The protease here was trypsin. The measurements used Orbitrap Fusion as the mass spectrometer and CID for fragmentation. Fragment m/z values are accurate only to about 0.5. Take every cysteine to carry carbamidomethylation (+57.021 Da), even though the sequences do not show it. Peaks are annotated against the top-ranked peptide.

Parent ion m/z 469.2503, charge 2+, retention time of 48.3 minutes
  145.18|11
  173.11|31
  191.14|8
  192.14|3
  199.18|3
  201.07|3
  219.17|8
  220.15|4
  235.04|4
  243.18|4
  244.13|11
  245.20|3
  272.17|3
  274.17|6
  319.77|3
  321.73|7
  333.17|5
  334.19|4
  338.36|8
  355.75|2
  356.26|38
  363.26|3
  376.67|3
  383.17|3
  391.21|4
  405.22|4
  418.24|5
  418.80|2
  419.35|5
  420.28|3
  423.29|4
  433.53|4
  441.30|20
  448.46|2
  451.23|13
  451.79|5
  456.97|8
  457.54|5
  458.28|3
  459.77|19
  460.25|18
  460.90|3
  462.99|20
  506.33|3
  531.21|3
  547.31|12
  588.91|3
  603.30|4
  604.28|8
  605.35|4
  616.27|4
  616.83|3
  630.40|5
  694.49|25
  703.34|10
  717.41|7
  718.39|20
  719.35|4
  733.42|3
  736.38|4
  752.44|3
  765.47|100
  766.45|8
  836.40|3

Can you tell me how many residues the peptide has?
Its length is 9 residues.

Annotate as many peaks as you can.
mz,ion
145.18,a2+
173.11,b2+
244.13,b3+
363.26,a4+
391.21,b4+
460.25,parent-H2O++
506.33,b5+
547.31,y5+
694.49,y6+
765.47,y7+
766.45,y7+ isotope
836.40,y8+

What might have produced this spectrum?
* TAAFDSVVK - probable, 95%

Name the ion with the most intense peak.
That peak, m/z 765.47, is y7+: the last 7 residues (AFDSVVK), charge 1+.

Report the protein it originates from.
non-specific serine/threonine protein kinase (AB1Y20_013329, A0AB34IN07), residues 99 to 107.

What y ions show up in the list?
y5, y6, y7 and y8.

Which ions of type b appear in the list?
b2, b3, b4 and b5.